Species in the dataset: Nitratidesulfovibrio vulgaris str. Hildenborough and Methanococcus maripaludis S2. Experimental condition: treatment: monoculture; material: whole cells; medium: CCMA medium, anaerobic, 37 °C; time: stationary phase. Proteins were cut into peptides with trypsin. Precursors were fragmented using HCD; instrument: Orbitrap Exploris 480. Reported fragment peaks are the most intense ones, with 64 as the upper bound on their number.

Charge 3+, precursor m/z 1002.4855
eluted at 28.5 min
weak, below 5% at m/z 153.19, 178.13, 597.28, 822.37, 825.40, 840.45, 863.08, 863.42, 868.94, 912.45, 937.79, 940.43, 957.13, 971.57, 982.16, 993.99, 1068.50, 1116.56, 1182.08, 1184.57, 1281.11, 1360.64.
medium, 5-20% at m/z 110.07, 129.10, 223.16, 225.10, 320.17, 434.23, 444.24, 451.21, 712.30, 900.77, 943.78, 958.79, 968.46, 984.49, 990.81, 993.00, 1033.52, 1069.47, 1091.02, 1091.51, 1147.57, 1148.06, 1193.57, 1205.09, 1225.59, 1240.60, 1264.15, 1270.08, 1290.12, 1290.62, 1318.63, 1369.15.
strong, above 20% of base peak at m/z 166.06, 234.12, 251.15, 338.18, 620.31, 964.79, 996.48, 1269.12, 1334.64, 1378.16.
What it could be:
1) LHSMGADIDELSPEQRKYLSDWKEGT - 0.99
Molecular formula: C130H201N35O45S | Calculated monoisotopic mass: 3004.4237 Da | Error: +3.7 ppm | Share of listed intensity explained: 69% | Backbone bonds with an ion: 15 of 25 | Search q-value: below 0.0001 | Protein match: S-inosyl-L-homocysteine hydrolase (ahcY, Q6LYR8) | Residues whose order the peaks leave open: P13-L19, S20-D21, K23-T26
Ions assigned: {"110.07": "imm(H)", "223.16": "a2+", "225.10": "internal HS", "251.15": "b2+", "320.17": "b3-H2O+", "338.18": "b3+", "434.23": "y4+", "451.21": "b4-H2O+", "597.28": "b6+", "620.31": "y5+", "712.30": "b7+", "822.37": "y7+", "825.40": "b8+", "868.94": "y14++", "912.45": "y15++", "940.43": "b9+", "964.79": "y25+++", "996.48": "p-H2O+++", "1033.52": "y17++", "1069.47": "b10+", "1091.02": "y18++", "1147.57": "y19++", "1184.57": "b21-H2O++", "1193.57": "b21++", "1205.09": "y20++", "1240.60": "y21++", "1269.12": "y22++", "1334.64": "y23++", "1369.15": "y24-H2O++", "1378.16": "y24++"}